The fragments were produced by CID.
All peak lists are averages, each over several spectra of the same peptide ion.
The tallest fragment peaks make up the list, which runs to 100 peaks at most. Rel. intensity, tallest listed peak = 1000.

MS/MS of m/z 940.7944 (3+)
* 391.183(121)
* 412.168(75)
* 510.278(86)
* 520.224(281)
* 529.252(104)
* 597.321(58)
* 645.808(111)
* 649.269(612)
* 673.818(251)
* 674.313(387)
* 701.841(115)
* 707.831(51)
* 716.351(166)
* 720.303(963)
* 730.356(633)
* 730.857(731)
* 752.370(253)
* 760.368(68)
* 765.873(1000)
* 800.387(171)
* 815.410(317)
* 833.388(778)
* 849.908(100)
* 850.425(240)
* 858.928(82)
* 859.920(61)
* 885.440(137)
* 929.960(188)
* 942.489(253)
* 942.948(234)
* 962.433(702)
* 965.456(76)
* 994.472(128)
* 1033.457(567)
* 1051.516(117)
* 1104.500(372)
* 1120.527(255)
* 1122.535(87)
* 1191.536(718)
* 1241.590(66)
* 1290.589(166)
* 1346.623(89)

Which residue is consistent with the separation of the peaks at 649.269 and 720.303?
That is a gap of 71.034, so it matches alanine (A) (residue mass 71.037).

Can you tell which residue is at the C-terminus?
It is arginine (R).

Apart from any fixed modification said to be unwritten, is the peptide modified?
None.

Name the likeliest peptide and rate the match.
GPALELTHWDPELAVSAAELAEEESR
Chance of being right: 0.99

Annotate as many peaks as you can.
391.183: y3; 520.224: y4; 649.269: y5; 720.303: y6; 833.388: y7; 962.433: y8; 1033.457: y9; 1104.500: y10; 1191.536: y11; 1290.589: y12; 645.808: y12++; 1241.590: y22++; 1120.527: b10; 1346.623: b12; 673.818: b12++; 730.356: b13++; 765.873: b14++; 815.410: b15++; 858.928: b16++; 929.960: b18++; 994.472: b19++; 849.908: b16-H2O++; 885.440: b17-H2O++; 597.321: internal PELAVS; 674.313: b12++ M+1; 730.857: b13++ M+1

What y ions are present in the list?
y3, y4, y5, y6, y7, y8, y9, y10, y11, y12 and y22.

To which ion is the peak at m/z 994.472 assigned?
m/z 994.472 is b19++: the first 19 residues (GPALELTHWDPELAVSAAE), charge 2+.

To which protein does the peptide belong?
Protein WHAT'S THIS FACTOR 1, chloroplastic (WTF1, B6TTV8), residues 212 to 237.

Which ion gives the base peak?
The ion observed at m/z 765.873 is b14++. It represents the first 14 residues (GPALELTHWDPELA), charge 2+.